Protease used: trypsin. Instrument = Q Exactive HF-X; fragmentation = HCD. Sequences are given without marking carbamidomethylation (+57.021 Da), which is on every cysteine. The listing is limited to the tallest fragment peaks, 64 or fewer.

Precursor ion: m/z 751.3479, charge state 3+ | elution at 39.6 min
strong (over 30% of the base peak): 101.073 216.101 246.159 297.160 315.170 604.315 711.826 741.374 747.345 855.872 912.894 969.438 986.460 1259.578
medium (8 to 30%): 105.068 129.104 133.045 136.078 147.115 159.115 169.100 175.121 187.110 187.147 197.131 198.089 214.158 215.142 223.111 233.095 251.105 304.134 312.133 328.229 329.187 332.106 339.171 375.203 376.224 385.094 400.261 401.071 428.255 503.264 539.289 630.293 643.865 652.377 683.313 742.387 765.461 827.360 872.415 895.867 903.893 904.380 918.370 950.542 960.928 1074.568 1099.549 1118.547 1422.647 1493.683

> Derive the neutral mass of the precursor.
Multiplying (m/z − 1.00728) by 3 gives a neutral mass of 2251.022 Da.

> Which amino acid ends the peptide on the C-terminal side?
R, arginine.

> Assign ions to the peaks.
175.121: y1, 246.159: y2, 375.203: y3, 503.264: y4, 604.315: y5, 741.374: y6, 872.415: y7, 986.460: y8, 1099.549: y9, 1259.578: y10, 630.293: y10^2, 1422.647: y11, 711.826: y11^2, 1493.683: y12, 747.345: y12^2, 827.360: y13^2, 855.872: y14^2, 912.894: y15^2, 969.438: y16^2, 187.110: b2, 315.170: b3, 428.255: b4, 903.893: y15-H2O^2, 904.380: y15-NH3^2, 960.928: y16-NH3^2, 169.100: b2-H2O, 297.160: b3-H2O, 159.115: a2, 400.261: a4, 198.089: SQ-H2O internal, 216.101: SQ internal, 329.187: SQI internal, 332.106: NGC internal, 101.073: Imm-Q, 133.045: Imm-C(cam), 136.078: Imm-Y

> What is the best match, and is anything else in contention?
VSQINGCAYCINMHTQEAR (confidence 99%)
Probably co-isolated: YSATQNAIIYTQK (2+), giving 147.115: y1, 251.105: b2, 376.224: y3, 539.289: y4, 652.377: y5, 765.461: y6, 950.542: y8